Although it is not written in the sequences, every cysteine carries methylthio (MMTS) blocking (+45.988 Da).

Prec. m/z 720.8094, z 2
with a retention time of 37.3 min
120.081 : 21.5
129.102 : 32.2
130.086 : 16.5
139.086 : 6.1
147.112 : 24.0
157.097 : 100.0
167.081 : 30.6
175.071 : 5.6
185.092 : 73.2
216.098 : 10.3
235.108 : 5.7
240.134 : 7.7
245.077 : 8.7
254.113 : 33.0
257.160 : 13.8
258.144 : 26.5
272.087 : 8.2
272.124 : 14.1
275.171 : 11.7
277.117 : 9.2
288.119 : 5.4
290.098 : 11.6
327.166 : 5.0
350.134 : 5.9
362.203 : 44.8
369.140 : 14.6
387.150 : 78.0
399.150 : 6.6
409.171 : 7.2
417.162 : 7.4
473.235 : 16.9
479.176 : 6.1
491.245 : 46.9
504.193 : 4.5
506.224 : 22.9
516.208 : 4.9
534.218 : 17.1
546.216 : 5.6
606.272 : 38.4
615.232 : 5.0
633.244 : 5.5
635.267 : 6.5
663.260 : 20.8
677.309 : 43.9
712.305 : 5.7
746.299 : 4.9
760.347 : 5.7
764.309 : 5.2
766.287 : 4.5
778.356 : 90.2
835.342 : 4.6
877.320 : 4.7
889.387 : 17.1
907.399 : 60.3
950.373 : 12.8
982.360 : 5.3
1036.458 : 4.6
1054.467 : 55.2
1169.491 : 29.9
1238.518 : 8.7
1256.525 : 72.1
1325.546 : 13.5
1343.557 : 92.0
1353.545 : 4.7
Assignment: PSSDFETADESQK
Probability correct: 99%
Chemical formula: C59H89N15O27 | Monoisotopic mass: 1439.6052 Da | Mass error: -0.7 ppm | Bond coverage: 12 of 12 | Source protein: Uncharacterized protein (AXG93_163s1270, A0A176VCA7) | Location: 864-876 | Protein's organism: Marchantia polymorpha | Neutral mass: 1439.604 Da
Matched peaks: 120.081 imm. F; 129.102 y1-H2O; 130.086 y1-NH3; 147.112 y1; 157.097 a2; 167.081 b2-H2O; 175.071 int. SS; 185.092 b2; 216.098 int. SQ; 245.077 int. DE; 254.113 b3-H2O; 257.160 y2-H2O; 258.144 y2-NH3; 272.087 int. SSD-H2O; 272.124 b3; 275.171 y2; 277.117 int. FE; 288.119 int. TAD; 290.098 int. SSD; 350.134 int. SDF; 362.203 y3; 369.140 b4-H2O; 387.150 b4; 417.162 int. ETAD; 473.235 y4-H2O; 479.176 int. SDFE; 491.245 y4; 506.224 a5; 516.208 b5-H2O; 534.218 b5; 606.272 y5; 635.267 a6; 663.260 b6; 677.309 y6; 746.299 b7-H2O; 760.347 y7-H2O; 764.309 b7; 778.356 y7; 835.342 b8; 889.387 y8-H2O; 907.399 y8; 950.373 b9; 1036.458 y9-H2O; 1054.467 y9; 1169.491 y10; 1238.518 y11-H2O; 1256.525 y11; 1325.546 y12-H2O; 1343.557 y12

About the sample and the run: The biological source of the sample is Marchantia polymorpha. Enzyme used for proteolysis: trypsin. Instrument used: Orbitrap Exploris 480. Fragmentation used: HCD.